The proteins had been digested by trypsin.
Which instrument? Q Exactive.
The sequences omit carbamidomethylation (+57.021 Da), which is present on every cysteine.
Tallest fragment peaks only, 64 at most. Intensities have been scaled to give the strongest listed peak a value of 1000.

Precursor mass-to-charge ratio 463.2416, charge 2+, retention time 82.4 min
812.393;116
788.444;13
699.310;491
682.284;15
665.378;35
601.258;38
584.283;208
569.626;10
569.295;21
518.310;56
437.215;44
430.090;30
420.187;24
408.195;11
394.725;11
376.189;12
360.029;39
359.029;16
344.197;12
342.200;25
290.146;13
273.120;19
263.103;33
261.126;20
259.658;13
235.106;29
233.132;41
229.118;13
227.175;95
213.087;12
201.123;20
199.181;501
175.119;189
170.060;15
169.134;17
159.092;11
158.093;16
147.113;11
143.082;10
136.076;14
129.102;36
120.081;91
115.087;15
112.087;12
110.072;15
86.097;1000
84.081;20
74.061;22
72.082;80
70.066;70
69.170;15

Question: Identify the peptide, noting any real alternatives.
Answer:
* LLDFFDR [0.99]

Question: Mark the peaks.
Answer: 86.10 immonium L/I; 112.09 immonium R-NH3; 120.08 immonium F; 158.09 y1-NH3; 175.12 y1; 199.18 a2; 201.12 int(LD-CO); 227.18 b2; 229.12 int(LD); 235.11 int(DF-CO); 263.10 int(DF); 273.12 y2-NH3; 290.15 y2; 342.20 b3; 376.19 int(LDF); 420.19 y3-NH3; 437.22 y3; 584.28 y4; 682.28 y5-NH3; 699.31 y5; 812.39 y6

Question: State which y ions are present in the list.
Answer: y1, y2, y3, y4, y5 and y6.

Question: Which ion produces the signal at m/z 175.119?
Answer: m/z 175.119 is labelled y1, which refers to the last residue (R), charge 1+.

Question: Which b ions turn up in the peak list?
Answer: b2 and b3.